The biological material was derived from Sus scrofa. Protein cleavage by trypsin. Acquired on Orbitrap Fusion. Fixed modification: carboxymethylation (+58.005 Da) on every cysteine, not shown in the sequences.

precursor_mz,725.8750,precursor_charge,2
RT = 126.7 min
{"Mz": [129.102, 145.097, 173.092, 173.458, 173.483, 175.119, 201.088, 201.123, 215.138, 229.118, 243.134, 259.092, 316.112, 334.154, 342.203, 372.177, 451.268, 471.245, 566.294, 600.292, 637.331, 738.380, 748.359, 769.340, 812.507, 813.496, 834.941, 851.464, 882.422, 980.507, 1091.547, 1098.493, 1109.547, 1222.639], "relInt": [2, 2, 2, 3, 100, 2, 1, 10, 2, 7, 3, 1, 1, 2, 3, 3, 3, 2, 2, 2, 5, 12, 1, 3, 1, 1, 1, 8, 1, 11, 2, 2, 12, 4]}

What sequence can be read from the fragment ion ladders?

A precursor at m/z 725.8750 with charge 2+ means a neutral mass of 1449.735 Da.

y ions: C-terminus first, starting mass water plus a proton (19.018):
y1 175.119: +156.101 = R
y3 451.268: +276.149 = a mass that would fit L/I + Y
y4 566.294: +115.026 = D
y5 637.331: +71.037 = A
y6 738.380: +101.049 = T
y7 851.464: +113.084 = L/I
y8 980.507: +129.043 = E
y9 1109.547: +129.040 = E
y10 1222.639: +113.092 = L/I
From the last y ion to the whole peptide (MH+): 228.10 = a mass that would fit D + L/I, or E + V, or M + P, or N + N

Beginning at a proton (1.007), read the b ions from the N-terminus:
b2 229.118: +228.111 = a mass that would fit D + L/I, or E + V, or M + P
b3 342.203: +113.085 = L/I
b4 471.245: +129.042 = E
b5 600.292: +129.047 = E

So far the sequence reads [228.111]LEELTAD[276.149]R, with masses in place of the unread parts. Any L could be I.

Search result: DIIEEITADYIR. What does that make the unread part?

DI weighs 228.111, for the gap of 228.111.
YI weighs 276.147, for the gap of 276.149.
Whole peptide: calculated 1449.735 Da, measured 1449.735.

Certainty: very strong
Identified fragments: 175.119 (y1) | 201.123 (a2) | 229.118 (b2) | 342.203 (b3) | 372.177 (int(IEE)) | 451.268 (y3) | 471.245 (b4) | 566.294 (y4) | 600.292 (b5) | 637.331 (y5) | 738.380 (y6) | 851.464 (y7) | 980.507 (y8) | 1091.547 (y9-H2O) | 1109.547 (y9) | 1222.639 (y10)